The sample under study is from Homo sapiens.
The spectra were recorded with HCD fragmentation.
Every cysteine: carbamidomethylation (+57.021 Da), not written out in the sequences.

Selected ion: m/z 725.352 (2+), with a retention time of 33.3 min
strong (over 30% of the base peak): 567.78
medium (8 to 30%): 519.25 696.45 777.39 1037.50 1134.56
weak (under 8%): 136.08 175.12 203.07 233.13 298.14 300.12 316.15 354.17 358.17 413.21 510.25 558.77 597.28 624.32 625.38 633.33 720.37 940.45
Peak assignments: 175.12 y1 +R; 633.33 y6; 720.37 y7 +S; 777.39 y8 +G; 940.45 y9 +Y; 1037.50 y10 +P; 519.25 y10++; 1134.56 y11 +P; 567.78 y11++; 624.32 y12++ +L; 203.07 b2 +SD; 316.15 b3 +L; 413.21 b4 +P; 510.25 b5 +P; 558.77 y11-H2O++; 298.14 b3-H2O; 358.17 int PPY; 136.08 imm Y
Rank 1: SDLPPYGSGSSVQR (confidence 99%)
Modifications: none | Calculated mass: 1448.6896 Da | From protein: Alsin (ALS2, Q96Q42) | Location: 1012-1025 | Neutral mass: 1448.689 Da